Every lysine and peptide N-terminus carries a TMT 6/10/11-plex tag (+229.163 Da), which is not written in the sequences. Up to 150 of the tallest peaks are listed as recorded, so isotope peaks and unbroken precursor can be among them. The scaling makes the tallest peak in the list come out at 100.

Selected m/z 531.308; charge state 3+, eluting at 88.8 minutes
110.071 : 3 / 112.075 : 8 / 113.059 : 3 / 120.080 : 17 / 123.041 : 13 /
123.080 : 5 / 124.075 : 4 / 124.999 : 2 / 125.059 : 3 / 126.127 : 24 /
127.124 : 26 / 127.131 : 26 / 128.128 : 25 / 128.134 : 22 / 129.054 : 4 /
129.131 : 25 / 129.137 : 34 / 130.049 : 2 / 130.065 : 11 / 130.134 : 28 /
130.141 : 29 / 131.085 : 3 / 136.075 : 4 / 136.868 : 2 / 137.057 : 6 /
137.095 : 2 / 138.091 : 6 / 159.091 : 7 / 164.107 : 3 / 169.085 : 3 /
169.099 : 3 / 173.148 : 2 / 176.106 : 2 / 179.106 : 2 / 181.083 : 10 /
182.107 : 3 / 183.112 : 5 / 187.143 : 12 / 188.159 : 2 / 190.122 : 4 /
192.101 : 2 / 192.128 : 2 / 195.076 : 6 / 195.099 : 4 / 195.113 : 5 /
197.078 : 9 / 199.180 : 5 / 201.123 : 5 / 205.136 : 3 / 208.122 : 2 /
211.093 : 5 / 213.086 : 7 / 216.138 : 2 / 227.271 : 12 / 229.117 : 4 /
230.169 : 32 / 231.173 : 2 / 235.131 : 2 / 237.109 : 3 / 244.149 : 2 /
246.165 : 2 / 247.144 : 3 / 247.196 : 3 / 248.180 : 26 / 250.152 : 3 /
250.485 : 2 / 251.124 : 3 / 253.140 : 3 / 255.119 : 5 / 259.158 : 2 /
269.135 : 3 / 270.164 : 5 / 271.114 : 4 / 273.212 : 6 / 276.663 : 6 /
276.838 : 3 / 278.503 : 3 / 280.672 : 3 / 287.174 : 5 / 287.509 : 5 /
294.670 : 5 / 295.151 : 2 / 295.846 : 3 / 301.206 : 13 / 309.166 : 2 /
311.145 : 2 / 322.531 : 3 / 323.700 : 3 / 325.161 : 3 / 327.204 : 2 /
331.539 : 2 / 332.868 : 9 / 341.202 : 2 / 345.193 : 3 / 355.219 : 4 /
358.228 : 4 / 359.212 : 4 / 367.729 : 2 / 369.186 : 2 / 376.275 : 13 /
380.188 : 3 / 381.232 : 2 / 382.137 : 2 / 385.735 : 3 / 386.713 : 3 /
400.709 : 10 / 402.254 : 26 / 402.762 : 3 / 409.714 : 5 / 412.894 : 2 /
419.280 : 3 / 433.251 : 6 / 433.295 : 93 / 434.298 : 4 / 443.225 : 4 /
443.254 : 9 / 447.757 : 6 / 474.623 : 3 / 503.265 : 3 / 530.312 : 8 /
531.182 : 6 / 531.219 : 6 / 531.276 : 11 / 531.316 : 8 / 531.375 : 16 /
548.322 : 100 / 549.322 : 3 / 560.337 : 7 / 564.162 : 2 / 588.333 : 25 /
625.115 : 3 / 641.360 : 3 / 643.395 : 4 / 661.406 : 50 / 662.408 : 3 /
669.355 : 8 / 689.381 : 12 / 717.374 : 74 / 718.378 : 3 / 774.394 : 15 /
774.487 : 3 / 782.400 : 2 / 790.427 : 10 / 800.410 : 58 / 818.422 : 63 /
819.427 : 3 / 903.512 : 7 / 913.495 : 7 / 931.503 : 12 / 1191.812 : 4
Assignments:
y1 +K 376.275
y2 +G 433.295
y3 +D 548.322
y4 +L 661.406
y5 +I 774.487
b1 +A 301.206
b2 +T 402.254
b3 +W 588.333
b4 +E 717.374
b5 +T 818.422
b6 +I 931.503
y3-H2O 530.312
y4-H2O 643.395
b5-H2O 800.410
b6-H2O 913.495
a1 273.212
a3 560.337
a4 689.381
a5 790.427
a6 903.512
internal LD-CO 201.123
internal LD 229.117
Imm-W 159.091
whole tag 230.169
tag reporter 126.127
tag reporter 127.124
tag reporter 127.131
tag reporter 128.128
tag reporter 128.134
tag reporter 129.131
tag reporter 129.137
tag reporter 130.134
tag reporter 130.141
whole tag isotope 231.173
y2 isotope 434.298
y3 isotope 549.322
y4 isotope 662.408
b4 isotope 718.378
b5 isotope 819.427
Proposed peptides:
#1 ATWETILDGK (secure, 99%)
Formula: C67[13C]8H120N14[15N]2O21
Monoisotopic mass: 1590.9023 Da
Intensity explained: 63%
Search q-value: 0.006
Protein: Polycomb protein SUZ12 (SUZ12, Q15022)
Residues: 332-341
Measured neutral mass: 1590.902 Da
Residues the ladder does not order: none

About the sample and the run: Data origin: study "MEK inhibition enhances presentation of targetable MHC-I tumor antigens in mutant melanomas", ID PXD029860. Organism of origin: Homo sapiens. Sample conditions: strain: SK-MEL-28; material: melanoma cells. The protease used was trypsin. Mass spectrometer Orbitrap Exploris 480, fragmentation HCD.